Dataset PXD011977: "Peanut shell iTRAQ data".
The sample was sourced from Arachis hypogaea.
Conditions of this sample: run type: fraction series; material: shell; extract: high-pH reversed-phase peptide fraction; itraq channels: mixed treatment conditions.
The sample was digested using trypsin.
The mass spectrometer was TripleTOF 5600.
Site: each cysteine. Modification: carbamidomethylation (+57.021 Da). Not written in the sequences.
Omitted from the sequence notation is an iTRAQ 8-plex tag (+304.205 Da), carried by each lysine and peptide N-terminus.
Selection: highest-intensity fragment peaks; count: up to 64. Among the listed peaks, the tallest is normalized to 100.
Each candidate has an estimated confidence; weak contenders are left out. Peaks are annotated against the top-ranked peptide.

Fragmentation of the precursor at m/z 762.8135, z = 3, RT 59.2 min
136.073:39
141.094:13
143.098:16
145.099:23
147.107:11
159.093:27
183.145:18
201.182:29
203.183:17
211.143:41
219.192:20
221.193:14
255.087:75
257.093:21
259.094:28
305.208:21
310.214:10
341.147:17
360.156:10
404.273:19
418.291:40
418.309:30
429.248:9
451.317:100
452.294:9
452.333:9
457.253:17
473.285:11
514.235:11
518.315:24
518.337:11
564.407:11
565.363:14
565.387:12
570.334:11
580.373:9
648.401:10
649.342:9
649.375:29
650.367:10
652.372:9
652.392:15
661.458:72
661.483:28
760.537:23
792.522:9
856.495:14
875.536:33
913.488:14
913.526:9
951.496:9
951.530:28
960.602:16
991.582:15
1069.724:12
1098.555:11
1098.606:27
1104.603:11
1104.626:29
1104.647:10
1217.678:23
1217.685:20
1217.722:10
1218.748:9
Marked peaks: y1+ +K = 451.317 | y2+ +I = 564.407 | y3+ +P = 661.458 | y4+ +V = 760.537 | y7+ +PLV = 1069.724 | b1+ +V = 404.273 | b2+ +N = 518.315 | b3+ +M = 649.375 | b5+ +IL = 875.536 | b7+ +DN = 1104.603 | b8+ +L = 1217.685 | int(PLV) = 310.214
Peptide candidates:
- VNMILDNLPLVVPIK	99%
PTMs: only the fixed ones; Precursor error: +7.9 ppm; Share of listed intensity explained: 28%; Bonds covered: 10 of 14